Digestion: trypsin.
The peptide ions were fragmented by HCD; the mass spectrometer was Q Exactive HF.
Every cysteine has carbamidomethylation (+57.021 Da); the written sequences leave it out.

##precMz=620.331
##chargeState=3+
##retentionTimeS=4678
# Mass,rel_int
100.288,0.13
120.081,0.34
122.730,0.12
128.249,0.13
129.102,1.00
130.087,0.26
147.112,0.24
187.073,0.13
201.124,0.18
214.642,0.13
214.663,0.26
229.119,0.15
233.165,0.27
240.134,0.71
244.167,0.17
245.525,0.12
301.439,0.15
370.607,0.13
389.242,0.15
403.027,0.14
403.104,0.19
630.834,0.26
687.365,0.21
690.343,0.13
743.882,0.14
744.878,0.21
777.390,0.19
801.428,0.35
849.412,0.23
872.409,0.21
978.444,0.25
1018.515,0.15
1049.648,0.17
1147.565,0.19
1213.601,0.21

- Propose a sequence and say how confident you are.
  EKLDILEQERTDLEK
How sure: 99%

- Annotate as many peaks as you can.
  129.102 → y1-18
240.134 → b2-18
801.428 → y13^2+
630.834 → y10^2+
130.087 → y1-17
147.112 → y1
687.365 → y11^2+
744.878 → y12^2+
1147.565 → y9
389.242 → y3
1018.515 → y8

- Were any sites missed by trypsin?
  No cut occurred after K2 and R10, so the count is 2.

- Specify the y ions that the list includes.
  y1, y3, y8, y9, y10, y11, y12 and y13.